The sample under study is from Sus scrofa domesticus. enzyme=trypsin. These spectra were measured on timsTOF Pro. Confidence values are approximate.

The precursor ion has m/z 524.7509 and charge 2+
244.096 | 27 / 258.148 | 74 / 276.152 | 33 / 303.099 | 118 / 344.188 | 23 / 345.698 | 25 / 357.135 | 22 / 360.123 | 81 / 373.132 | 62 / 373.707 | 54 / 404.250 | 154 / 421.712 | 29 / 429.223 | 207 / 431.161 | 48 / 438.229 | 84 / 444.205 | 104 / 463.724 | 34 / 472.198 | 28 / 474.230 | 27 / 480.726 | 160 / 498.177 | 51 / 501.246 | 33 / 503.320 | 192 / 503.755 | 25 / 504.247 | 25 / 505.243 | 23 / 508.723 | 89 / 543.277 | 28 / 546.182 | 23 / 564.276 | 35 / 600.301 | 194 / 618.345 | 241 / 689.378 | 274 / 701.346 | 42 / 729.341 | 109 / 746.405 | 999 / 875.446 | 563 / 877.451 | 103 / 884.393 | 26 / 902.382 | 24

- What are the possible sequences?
  1. [+42.0106]-MEGADVKEK, confident, 99%

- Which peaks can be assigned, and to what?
  y2-H2O = 258.148, y2 = 276.152, b2 = 303.099, b3 = 360.123, internal EGAD = 373.132, y7++ = 373.707, y3 = 404.250, y8-H2O++ = 429.223, b4 = 431.161, y8++ = 438.229, y4 = 503.320, b5 = 546.182, y5 = 618.345, y6 = 689.378, y7 = 746.405, y8 = 875.446, b8-H2O = 884.393, b8 = 902.382

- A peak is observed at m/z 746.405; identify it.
  The annotation at m/z 746.405 is y7, which stands for the last 7 residues (GADVKEK), charge 1+.

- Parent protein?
  Large ribosomal subunit protein uL30 (A8YQT9), residues 1 to 9.

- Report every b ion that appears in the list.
  b2, b3, b4, b5 and b8.

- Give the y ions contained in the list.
  y2, y3, y4, y5, y6, y7 and y8.